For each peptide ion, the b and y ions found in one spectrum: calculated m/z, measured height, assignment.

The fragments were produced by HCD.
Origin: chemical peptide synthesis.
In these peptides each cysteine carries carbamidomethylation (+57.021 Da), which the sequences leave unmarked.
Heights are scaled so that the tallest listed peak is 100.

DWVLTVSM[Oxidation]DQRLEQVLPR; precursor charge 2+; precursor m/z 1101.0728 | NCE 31
175.119 15 y1
272.172 28 y2
302.114 31 b2
385.256 12 y3
401.182 28 b3
514.266 3 b4
569.838 100 y9++
612.383 34 y5
615.314 5 b5
714.382 4 b6
741.425 12 y6
854.509 4 y7
1043.559 48 y17++
1138.669 30 y9

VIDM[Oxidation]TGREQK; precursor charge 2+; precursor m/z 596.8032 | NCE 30
147.113 29 y1
213.160 34 b2
275.171 9 y2
328.187 8 b3
404.214 5 y3
433.213 32 y7++
490.727 57 y8++
547.269 46 y9++
617.337 18 y5
718.384 24 y6
865.420 8 y7
918.435 18 b8
980.447 100 y8
1046.494 6 b9

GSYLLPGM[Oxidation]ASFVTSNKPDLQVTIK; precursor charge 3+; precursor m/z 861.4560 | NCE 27
147.113 1 y1
260.197 1 y2
308.124 19 b3
361.245 3 y3
421.208 25 b4
460.313 1 y4
534.292 10 b5
588.372 1 y5
631.345 1 b6
672.380 1 y12++
701.456 2 y6
721.914 1 y13++
835.402 1 b8
835.416 1 b16++
838.965 1 y15++
874.483 2 y16++
913.535 6 y8
948.001 2 y17++
976.512 4 y18++
1025.038 100 y19++
1041.630 1 y9
1081.580 13 y20++
1138.122 2 y21++
1155.673 1 y10
1242.705 2 y11
1343.753 3 y12
1442.821 2 y13
1589.890 1 y14
1676.922 1 y15

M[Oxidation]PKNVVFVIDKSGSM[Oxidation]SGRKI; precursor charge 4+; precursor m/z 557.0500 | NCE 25
132.102 3 y1
245.095 2 b2
260.197 1 y2
280.679 1 y5++
293.655 9 b5++
343.189 21 b6++
354.197 1 y6++
356.194 3 y10+++
394.536 1 y11+++
416.723 22 b7++
432.231 13 y12+++
465.254 19 y13+++
466.257 15 b8++
469.740 5 y9++
473.319 1 y4
487.233 2 b4
514.277 30 y14+++
522.799 2 b9++
533.787 14 y10++
547.299 3 y15+++
560.352 5 y5
586.302 48 b5
591.301 46 y11++
618.336 2 y17+++
647.843 100 y12++
661.035 4 y18+++
685.370 30 b6
693.386 2 y19+++
697.377 55 y13++
698.699 1 b19+++
759.903 1 b14++
770.911 83 y14++
820.445 3 y15++
832.439 20 b7
851.440 1 y8
931.507 5 b8
938.472 3 y9
1159.618 1 b10

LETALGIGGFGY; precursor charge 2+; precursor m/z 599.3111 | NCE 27
182.081 71 y1
239.103 87 y2
243.134 16 b2
344.182 15 b3
386.171 36 y3
415.219 28 b4
443.193 10 y4
500.214 100 y5
528.303 21 b5
585.324 51 b6
613.298 14 y6
670.320 47 y7
698.408 43 b7
783.404 19 y8
812.451 20 b9
959.520 9 b10
1016.541 11 b11

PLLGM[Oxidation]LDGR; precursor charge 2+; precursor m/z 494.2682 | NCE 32
175.119 10 y1
211.144 100 b2
232.140 40 y2
304.147 1 y5++
324.228 14 b3
332.658 1 y6++
347.167 6 y3
381.250 4 b4
389.200 6 y7++
445.742 4 y8++
460.251 8 y4
528.285 1 b5
607.287 7 y5
641.369 3 b6
664.308 56 y6
756.396 7 b7
777.392 83 y7
890.476 24 y8

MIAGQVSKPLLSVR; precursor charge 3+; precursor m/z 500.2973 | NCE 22
175.119 1 y1
245.132 14 b2
274.187 1 y2
316.169 2 b3
342.724 2 y6++
361.219 1 y3
373.190 1 b4
406.771 1 y7++
408.226 1 b8++
450.287 1 y8++
456.752 1 b9++
474.303 1 y4
499.821 2 y9++
501.249 1 b5
513.294 1 b10++
563.851 1 y10++
587.388 1 y5
592.362 11 y11++
600.317 1 b6
613.352 1 b12++
627.880 100 y12++
684.422 21 y13++
687.349 1 b7
812.535 1 y7
815.444 1 b8
899.567 1 y8
998.636 1 y9
1025.581 1 b10

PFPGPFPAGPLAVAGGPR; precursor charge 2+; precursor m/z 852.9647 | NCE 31
175.119 7 y1
245.128 13 b2
329.193 1 y3
342.181 1 b3
386.215 3 y4
399.203 19 b4
457.252 2 y5
496.255 2 b5
531.806 16 y12++
556.320 2 y6
605.341 3 y13++
627.357 2 y7
643.324 4 b6
653.867 6 y14++
682.378 4 y15++
730.904 100 y16++
804.438 11 y17++
837.494 7 y9
894.516 10 y10
965.553 5 y11
1062.605 37 y12
1306.727 5 y14
1363.748 4 y15
1460.801 4 y16

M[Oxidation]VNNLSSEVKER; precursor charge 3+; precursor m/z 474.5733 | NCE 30
175.119 22 y1
216.632 2 y3++
247.111 15 b2
266.166 31 y4++
304.162 19 y2
374.203 30 y6++
417.719 52 y7++
432.257 42 y3
474.261 50 y8++
475.197 12 b4
531.325 31 y4
588.304 73 y10++
637.839 19 y11++
660.367 22 y5
747.400 61 y6
834.432 100 y7
947.516 24 y8
1061.559 2 y9

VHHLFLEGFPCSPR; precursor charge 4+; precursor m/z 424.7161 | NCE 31
175.119 24 y1
237.135 8 b2
272.172 28 y2
308.647 79 y5++
317.677 7 b5++
359.204 67 y3
374.194 18 b3
438.740 13 b7++
467.251 34 b8++
487.278 23 b4
519.234 100 y4
540.785 3 b9++
616.287 86 y5
634.346 38 b5
747.430 12 b6
876.473 4 b7
933.494 33 b8
1080.562 3 b9

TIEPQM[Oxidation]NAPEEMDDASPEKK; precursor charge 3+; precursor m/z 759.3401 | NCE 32
147.113 19 y1
215.139 88 b2
275.208 24 y2
344.182 17 b3
501.303 37 y4
588.335 27 y5
659.372 26 y6
688.306 50 y12++
723.824 15 y13++
774.399 23 y7
889.426 32 y8
901.408 9 b8
918.393 12 y16++
966.919 100 y17++
1020.467 28 y9
1031.441 20 y18++
1149.509 25 y10
1375.605 57 y12

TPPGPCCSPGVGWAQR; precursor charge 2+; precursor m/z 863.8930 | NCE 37
175.119 13 y1
199.108 20 b2
296.160 5 b3
303.178 4 y2
353.182 3 b4
374.215 8 y3
560.294 4 y4
617.315 20 y5
687.806 18 y12++
716.316 6 y13++
764.843 55 y14++
773.405 6 y7
813.369 100 y15++
870.458 66 y8
957.490 29 y9
1117.521 28 y10
1277.551 14 y11
1374.604 20 y12
1431.626 28 y13
1528.678 67 y14

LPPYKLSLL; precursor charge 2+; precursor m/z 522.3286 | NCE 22
132.102 2 y1
211.144 41 b2
245.186 1 y2
308.197 1 b3
332.218 1 y3
400.239 1 b7++
417.260 14 y7++
445.302 1 y4
456.781 3 b8++
465.787 100 y8++
471.260 1 b4
573.397 1 y5
599.355 1 b5
712.439 1 b6
736.460 1 y6
799.471 1 b7
833.513 77 y7
912.555 2 b8
930.566 3 y8

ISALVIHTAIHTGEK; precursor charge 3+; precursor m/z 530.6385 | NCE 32
147.113 29 y1
201.123 75 b2
272.160 42 b3
434.225 11 y4
497.259 10 y9++
571.283 16 y5
659.878 11 y12++
738.912 100 y14++
755.405 12 y7
856.452 53 y8
993.511 49 y9
1106.595 30 y10
1205.664 9 y11